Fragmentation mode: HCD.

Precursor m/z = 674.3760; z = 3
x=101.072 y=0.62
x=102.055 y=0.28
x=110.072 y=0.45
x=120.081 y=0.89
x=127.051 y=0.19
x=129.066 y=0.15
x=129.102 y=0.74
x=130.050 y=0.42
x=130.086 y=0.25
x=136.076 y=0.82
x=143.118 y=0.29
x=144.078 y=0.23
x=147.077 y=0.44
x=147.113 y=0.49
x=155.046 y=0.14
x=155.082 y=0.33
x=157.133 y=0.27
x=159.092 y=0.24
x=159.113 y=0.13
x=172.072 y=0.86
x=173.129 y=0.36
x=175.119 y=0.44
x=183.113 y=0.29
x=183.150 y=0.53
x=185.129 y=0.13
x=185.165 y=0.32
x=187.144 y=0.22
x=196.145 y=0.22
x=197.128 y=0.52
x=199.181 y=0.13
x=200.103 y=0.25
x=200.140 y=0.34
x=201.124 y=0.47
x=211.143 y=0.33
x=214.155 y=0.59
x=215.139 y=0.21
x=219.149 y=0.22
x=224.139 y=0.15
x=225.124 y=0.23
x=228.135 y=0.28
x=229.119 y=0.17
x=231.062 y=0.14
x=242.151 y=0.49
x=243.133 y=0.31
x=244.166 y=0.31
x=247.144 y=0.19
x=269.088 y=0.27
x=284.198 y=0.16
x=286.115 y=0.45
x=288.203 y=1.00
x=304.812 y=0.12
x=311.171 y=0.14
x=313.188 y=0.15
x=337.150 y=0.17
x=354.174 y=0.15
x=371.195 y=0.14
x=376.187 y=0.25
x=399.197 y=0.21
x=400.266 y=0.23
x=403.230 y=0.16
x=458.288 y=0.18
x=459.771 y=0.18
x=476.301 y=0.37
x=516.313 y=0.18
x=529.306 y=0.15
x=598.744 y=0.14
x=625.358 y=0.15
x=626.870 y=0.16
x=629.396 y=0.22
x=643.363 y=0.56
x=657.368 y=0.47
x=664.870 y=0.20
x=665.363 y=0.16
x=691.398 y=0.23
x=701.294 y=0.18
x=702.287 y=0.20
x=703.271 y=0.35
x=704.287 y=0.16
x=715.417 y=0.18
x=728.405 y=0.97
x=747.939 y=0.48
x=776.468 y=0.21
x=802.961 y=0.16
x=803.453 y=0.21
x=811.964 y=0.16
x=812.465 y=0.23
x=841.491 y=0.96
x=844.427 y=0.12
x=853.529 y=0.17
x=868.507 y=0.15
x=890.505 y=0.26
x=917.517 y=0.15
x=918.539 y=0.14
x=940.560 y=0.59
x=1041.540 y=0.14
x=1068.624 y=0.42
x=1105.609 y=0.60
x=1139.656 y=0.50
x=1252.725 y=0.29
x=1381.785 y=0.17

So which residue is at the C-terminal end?
Lysine, K.

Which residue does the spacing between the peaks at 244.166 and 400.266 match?
That is a gap of 156.100, so it matches arginine (R) (residue mass 156.101).

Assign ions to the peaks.
147.113 -> y1, 244.166 -> y2, 400.266 -> y3, 529.306 -> y4, 657.368 -> y5, 728.405 -> y6, 841.491 -> y7, 940.560 -> y8, 1068.624 -> y9, 1139.656 -> y10, 1252.725 -> y11, 626.870 -> y11^2, 1381.785 -> y12, 691.398 -> y12^2, 747.939 -> y13^2, 811.964 -> y14^2, 868.507 -> y15^2, 172.072 -> b2, 286.115 -> b3, 399.197 -> b4, 129.102 -> y1-18, 130.086 -> y1-17, 802.961 -> y14-18^2, 803.453 -> y14-17^2, 155.046 -> b2-17, 269.088 -> b3-17, 144.078 -> a2, 284.198 -> int VLA, 313.188 -> int LAQ, 371.195 -> int QLE, 101.072 -> Imm-Q, 102.055 -> Imm-E, 812.465 -> y14^2+i

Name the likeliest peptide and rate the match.
NGNLQLELAQVLAQERPK
Est. probability: 99%
Other candidates: nothing close

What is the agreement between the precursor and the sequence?
Theoretical m/z = 674.3761, thus error = -0.2 ppm.

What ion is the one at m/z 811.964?
At m/z 811.964 the ion is y14^2, which denotes the last 14 residues (QLELAQVLAQERPK), charge 2+.